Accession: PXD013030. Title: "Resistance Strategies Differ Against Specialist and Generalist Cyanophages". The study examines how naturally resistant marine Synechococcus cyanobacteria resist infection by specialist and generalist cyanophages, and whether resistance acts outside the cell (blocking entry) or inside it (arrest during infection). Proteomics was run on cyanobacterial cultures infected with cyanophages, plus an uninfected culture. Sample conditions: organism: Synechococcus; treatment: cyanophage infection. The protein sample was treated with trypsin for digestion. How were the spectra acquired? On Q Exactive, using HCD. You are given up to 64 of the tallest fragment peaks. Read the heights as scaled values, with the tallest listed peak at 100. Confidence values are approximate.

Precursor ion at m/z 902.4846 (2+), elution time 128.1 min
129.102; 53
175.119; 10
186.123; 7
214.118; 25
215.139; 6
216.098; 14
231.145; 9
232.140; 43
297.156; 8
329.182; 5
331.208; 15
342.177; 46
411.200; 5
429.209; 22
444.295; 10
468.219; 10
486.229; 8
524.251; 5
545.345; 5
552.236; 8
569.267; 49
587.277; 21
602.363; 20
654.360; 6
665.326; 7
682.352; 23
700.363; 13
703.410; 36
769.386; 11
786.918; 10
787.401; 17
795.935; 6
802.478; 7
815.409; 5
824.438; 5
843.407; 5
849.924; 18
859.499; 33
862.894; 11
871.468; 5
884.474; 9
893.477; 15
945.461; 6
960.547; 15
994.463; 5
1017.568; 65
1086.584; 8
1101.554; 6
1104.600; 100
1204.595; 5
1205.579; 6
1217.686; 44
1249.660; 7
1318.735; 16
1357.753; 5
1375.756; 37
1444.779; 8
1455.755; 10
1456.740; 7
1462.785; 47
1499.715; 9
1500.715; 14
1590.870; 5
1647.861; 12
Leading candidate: [Carbamidomethyl]-VGQSGTLSGTGVTGTLVGR, highly likely, 85%
PTMs: carbamidomethylation on the N-terminus; Matched intensity: 85%; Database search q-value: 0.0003; Observed mass: 1802.955 Da
Identified fragments: a1 = 129.102; y1 = 175.119; a2 = 186.123; b2 = 214.118; internal TL = 215.139; internal QS = 216.098; y2 = 232.140; y3 = 331.208; b3 = 342.177; b4-H2O = 411.200; b4 = 429.209; y4 = 444.295; b5-H2O = 468.219; b5 = 486.229; y5 = 545.345; b6-H2O = 569.267; b6 = 587.277; y6 = 602.363; b7-H2O = 682.352; b7 = 700.363; y7 = 703.410; b8-H2O = 769.386; y17-H2O 2+ = 786.918; b8 = 787.401; y8 = 802.478; y18 2+ = 824.438; y9 = 859.499; precursor-H2O 2+ = 893.477; b10 = 945.461; y10 = 960.547; y11 = 1017.568; y12-H2O = 1086.584; b12 = 1101.554; y12 = 1104.600; y13 = 1217.686; y14 = 1318.735; y15-H2O = 1357.753; y15 = 1375.756; y16-H2O = 1444.779; b16-H2O = 1455.755; b16-NH3 = 1456.740; y16 = 1462.785; y18 = 1647.861